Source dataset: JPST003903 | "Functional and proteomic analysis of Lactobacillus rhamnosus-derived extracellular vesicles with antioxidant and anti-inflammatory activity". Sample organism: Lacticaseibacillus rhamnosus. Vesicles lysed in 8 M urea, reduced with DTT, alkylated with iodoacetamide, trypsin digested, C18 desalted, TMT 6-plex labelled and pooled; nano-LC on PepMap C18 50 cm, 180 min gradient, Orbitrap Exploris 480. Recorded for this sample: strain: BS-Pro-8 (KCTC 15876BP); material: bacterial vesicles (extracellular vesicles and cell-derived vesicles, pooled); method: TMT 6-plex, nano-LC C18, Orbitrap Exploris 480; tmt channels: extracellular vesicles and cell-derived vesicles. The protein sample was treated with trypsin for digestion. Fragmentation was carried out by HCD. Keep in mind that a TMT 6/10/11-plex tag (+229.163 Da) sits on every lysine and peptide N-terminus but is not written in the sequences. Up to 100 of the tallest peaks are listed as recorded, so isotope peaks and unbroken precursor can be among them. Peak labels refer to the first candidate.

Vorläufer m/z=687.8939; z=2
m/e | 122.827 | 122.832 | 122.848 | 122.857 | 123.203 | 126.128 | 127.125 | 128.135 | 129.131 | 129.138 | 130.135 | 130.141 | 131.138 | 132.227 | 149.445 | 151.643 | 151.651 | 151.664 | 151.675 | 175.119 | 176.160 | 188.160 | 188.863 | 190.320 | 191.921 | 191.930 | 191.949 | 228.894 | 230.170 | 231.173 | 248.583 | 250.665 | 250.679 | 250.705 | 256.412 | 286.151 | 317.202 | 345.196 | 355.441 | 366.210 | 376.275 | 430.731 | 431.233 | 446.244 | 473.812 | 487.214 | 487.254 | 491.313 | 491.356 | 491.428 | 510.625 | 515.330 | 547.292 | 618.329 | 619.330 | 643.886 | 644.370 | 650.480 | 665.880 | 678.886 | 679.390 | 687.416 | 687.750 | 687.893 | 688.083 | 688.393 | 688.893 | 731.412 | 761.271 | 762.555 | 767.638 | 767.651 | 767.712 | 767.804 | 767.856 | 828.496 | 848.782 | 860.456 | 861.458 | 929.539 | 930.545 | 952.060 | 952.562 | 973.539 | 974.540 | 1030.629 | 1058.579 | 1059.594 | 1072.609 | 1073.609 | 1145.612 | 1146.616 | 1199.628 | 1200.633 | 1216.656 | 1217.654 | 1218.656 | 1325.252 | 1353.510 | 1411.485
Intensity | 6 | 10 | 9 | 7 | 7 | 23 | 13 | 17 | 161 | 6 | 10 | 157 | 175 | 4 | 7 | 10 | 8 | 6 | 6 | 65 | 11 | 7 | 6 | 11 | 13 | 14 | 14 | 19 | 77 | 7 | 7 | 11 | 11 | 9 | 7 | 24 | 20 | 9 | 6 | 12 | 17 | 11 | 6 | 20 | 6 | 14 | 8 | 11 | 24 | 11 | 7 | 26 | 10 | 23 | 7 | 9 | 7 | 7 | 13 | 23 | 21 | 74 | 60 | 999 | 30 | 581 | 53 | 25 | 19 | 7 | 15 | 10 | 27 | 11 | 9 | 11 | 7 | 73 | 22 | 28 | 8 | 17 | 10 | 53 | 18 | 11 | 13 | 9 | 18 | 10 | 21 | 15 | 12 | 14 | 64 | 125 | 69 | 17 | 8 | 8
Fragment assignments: y1 +R (175.119) | y4 +LVQ (515.330) | y5 +E (644.370) | y7 +AL (828.496) | y8 +T (929.539) | y9 +E (1058.579) | b1 +S (317.202) | b2 +E (446.244) | b3 +T (547.292) | b4 +A (618.329) | b5 +L (731.412) | b6 +E (860.456) | b7 +L (973.539) | b8 +V (1072.609) | y2-NH3 (286.151) | p-H2O++ (678.886) | p++ (687.893) | whole tag (230.170) | reporter ion (126.128) | reporter ion (127.125) | reporter ion (128.135) | reporter ion (129.131) | reporter ion (129.138) | reporter ion (130.135) | reporter ion (130.141) | reporter ion (131.138) | whole tag iso1 (231.173) | b4 iso1 (619.330) | p-H2O++ iso1 (679.390) | p++ iso1 (688.393) | p++ iso2 (688.893) | b6 iso1 (861.458) | y8 iso1 (930.545) | b7 iso1 (974.540) | b8 iso1 (1073.609)
Proposed sequence: SETALELVQR
Assignment confidence: almost certain, 99%
Molecular formula: C56[13C]4H104N15[15N]O20 | Bond coverage: 9 of 9 | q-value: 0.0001 | Protein: HPr kinase/phosphorylase (hprK, A0A0D6UBQ1) | Location: 162-171 | Taxon: Lacticaseibacillus rhamnosus | Order taken from the database: none